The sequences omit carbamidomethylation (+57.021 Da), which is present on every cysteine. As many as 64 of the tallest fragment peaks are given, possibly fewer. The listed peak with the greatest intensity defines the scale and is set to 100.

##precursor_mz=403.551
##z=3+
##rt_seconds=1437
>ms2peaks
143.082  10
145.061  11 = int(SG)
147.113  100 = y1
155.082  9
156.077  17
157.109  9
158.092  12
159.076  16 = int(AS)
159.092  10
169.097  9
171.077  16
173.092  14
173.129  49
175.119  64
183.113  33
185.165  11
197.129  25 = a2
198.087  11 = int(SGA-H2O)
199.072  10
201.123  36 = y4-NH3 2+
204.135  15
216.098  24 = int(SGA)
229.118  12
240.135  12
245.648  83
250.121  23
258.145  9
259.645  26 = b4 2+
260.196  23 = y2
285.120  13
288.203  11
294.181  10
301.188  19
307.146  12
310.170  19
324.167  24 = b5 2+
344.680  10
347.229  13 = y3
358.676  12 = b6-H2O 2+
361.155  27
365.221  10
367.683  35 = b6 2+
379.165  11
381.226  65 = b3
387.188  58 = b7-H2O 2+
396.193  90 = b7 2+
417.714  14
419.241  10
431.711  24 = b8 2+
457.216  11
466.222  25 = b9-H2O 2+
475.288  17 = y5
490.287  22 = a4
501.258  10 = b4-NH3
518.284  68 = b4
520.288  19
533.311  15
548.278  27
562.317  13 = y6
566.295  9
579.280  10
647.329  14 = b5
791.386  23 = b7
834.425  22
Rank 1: (pyro)-QIRHESGASIK 99%
Molecular formula: C51H85N17O17
Neutral mass: 1207.631 Da
Residues the ladder does not order: Q1-R3

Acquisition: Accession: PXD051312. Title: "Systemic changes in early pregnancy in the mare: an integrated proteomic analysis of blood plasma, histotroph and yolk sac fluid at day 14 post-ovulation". Origin (species): Equus caballus. Protein cleavage by trypsin. Peptide fragmentation: HCD.